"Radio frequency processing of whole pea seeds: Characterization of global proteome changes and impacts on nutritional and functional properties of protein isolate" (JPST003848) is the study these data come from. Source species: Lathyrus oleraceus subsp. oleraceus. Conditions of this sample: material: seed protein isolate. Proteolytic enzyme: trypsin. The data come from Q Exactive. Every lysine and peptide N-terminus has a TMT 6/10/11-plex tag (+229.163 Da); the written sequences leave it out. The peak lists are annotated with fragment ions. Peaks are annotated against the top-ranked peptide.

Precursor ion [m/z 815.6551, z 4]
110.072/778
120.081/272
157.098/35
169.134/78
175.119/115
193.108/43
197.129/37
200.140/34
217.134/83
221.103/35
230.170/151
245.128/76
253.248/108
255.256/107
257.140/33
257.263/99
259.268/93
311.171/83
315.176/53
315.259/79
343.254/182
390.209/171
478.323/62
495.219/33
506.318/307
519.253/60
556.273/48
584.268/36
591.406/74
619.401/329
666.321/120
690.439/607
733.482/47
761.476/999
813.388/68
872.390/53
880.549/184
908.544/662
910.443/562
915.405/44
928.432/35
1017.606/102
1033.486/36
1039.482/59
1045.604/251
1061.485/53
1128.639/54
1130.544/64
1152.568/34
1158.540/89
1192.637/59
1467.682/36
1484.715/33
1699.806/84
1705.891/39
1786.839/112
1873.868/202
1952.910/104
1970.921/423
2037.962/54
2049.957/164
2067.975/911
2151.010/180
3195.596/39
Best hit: not identified
Measured neutral mass: 3258.591 Da